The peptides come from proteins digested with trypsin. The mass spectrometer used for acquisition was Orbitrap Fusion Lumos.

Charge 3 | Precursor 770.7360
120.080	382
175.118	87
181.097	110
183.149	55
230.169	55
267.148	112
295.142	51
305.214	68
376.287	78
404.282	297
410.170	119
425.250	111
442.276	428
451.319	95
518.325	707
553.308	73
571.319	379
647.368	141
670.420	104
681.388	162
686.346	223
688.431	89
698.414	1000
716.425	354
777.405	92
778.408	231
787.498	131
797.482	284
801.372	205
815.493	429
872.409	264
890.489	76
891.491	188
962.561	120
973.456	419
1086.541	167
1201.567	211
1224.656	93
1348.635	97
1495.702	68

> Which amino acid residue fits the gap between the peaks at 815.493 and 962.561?
Difference 147.068, in line with phenylalanine (F) (residue mass 147.068).

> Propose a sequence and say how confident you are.
* [TMTpro]-VNPTVFFDITADDEPLGR (99%)

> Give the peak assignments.
120.080 F immonium
175.118 y1
267.148 internal FF-CO
295.142 internal FF
305.214 cleaved tag
376.287 a1
404.282 b1
410.170 internal FFD
425.250 y4-NH3
442.276 y4
518.325 b2
553.308 y5-H2O
571.319 y5
686.346 y6
688.431 a4
698.414 b4-H2O
716.425 b4
787.498 a5
797.482 b5-H2O
801.372 y7
815.493 b5
872.409 y8
962.561 b6
973.456 y9
1086.541 y10
1201.567 y11
1224.656 b8
1348.635 y12
1495.702 y13

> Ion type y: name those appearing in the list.
y1, y4, y5, y6, y7, y8, y9, y10, y11, y12 and y13.

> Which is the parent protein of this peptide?
Peptidyl-prolyl cis-trans isomerase A (Ppia, P17742), residues 2 to 19.

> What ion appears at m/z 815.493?
The peak at m/z 815.493 belongs to b5, i.e. the first 5 residues (VNPTV), charge 1+.

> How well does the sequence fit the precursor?
Taking 770.7361 as the calculated m/z, the error equals -0.1 ppm.